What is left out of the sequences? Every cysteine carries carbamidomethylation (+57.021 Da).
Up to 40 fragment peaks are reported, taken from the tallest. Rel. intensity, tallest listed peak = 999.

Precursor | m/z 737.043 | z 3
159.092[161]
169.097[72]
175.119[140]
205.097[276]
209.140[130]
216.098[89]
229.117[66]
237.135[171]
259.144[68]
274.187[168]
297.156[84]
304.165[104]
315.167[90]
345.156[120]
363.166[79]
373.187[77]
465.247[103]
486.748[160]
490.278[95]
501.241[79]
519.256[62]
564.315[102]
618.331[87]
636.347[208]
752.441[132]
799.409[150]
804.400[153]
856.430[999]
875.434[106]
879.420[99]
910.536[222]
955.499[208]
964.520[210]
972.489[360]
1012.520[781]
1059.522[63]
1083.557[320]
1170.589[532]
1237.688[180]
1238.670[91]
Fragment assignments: {"159.092": "Imm-W", "175.119": "y1", "237.135": "b2-NH3", "373.187": "internal-QPF", "486.748": "y9++", "490.278": "y4", "618.331": "y5", "752.441": "b7", "804.400": "y7", "875.434": "y8", "964.520": "b9", "972.489": "y9", "1059.522": "y10"}
Peptide: RPNIGITPDWSPAGEQPFAR
Match probability: 90%
Alternatives: none found
Formula: C99H149N29O29; Intensity explained: 26%; Cleavages seen: 9 of 19; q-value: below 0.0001; Source protein: Class I glutamine amidotransferase family protein (MXAN_5086, Q1D283); Location: 14-33; Species: Myxococcus xanthus; Precursor neutral mass: 2208.107 Da
Further peaks fit a co-eluting peptide: FGVSAGVGYSFGAVR, 2+, precursor 737.38. Ions: b2 205.097, y2 274.187, b3 304.165, b6 519.256, y6 636.347, y7 799.409, y8 856.430, y9 955.499, y10 1012.520, y11 1083.557, y12 1170.589

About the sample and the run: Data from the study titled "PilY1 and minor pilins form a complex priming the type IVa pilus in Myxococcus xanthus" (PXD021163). The sample was prepared from Myxococcus xanthus DK 1622. Sample conditions: strain: DK1622 derivative. Peptides were generated by digestion with trypsin. The data come from Q Exactive.